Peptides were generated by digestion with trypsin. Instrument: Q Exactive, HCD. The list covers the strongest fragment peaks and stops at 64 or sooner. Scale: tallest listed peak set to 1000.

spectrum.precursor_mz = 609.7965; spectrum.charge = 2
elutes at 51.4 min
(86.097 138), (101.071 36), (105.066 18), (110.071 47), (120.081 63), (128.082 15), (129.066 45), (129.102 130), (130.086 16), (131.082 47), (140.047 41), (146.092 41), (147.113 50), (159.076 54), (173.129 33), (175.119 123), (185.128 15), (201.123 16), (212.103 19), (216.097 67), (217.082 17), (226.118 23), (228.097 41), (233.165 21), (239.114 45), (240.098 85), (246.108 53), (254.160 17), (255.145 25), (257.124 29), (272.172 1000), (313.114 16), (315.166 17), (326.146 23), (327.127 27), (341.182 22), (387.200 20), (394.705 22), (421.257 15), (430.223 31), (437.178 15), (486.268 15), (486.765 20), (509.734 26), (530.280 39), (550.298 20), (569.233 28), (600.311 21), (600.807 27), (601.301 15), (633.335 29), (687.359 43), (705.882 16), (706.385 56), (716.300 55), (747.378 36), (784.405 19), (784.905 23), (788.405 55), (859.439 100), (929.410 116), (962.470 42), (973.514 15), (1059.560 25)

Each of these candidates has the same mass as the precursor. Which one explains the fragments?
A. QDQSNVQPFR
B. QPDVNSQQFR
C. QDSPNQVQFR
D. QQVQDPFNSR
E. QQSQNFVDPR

Which one? E, QQSQNFVDPR.

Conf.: secure
Labelled peaks:
- y1, 175.119
- y2, 272.172
- y3, 387.200
- y4, 486.268
- y5, 633.335
- y6, 747.378
- y8, 962.470
- b2, 257.124
- y2-18, 254.160
- y2-17, 255.145
- b2-18, 239.114
- b2-17, 240.098
- b3-18, 326.146
- b3-17, 327.127
- b5-17, 569.233
- b6-17, 716.300
- b8-18, 929.410
- a1, 101.071
- int. QS, 216.097
- imm. F, 120.081
Apparently also in the isolation window: SASIATHEFVR, 2+, precursor 609.32. Ions: b2 159.076, b3 246.108, y3 421.257, y4 550.298, y5 687.359, y6 788.405, y7 859.439, y9 1059.560